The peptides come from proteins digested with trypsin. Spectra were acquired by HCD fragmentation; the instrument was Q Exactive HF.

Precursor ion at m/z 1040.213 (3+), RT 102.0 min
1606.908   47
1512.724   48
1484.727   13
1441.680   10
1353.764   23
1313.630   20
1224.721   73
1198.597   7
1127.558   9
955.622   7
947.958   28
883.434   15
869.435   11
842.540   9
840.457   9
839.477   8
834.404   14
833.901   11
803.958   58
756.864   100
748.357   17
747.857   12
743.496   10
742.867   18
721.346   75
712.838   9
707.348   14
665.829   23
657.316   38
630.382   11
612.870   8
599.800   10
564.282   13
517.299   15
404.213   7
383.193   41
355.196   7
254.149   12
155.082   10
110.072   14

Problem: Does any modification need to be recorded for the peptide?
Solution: No, nothing to report.

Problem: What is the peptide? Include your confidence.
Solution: HGQRITFTGEADQAPGVEPGDIVLLLQEK (prob. 0.99)

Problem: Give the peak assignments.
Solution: b14++ (756.86) | b13++ (721.35) | y11 (1224.72) | y15++ (803.96) | b14 (1512.72) | y15 (1606.91) | int PGVE (383.19) | b12++ (657.32) | b18++ (947.96) | y12 (1353.76) | b12 (1313.63) | b14-NH3++ (748.36) | b17++ (883.43) | y4 (517.30) | b16++ isotope (834.40) | immonium H (110.07) | a14 (1484.73) | b10++ (564.28) | int PGV (254.15) | b14-H2O++ (747.86) | b16++ (833.90) | y5 (630.38) | b11++ (599.80) | b13 (1441.68) | int PG (155.08) | b7 (840.46) | b13-NH3++ (712.84) | b10 (1127.56) | y7 (842.54) | y16++ (839.48) | y11++ (612.87) | y8 (955.62) | y3 (404.21) | b11 (1198.60)

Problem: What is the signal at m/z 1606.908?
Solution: mz=1606.908; ion=y15; description=the last 15 residues (PGVEPGDIVLLLQEK), charge 1+

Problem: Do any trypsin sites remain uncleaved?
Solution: 1; cleavage was missed after R4.

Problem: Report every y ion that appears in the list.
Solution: y3, y4, y5, y7, y8, y11, y12, y15 and y16.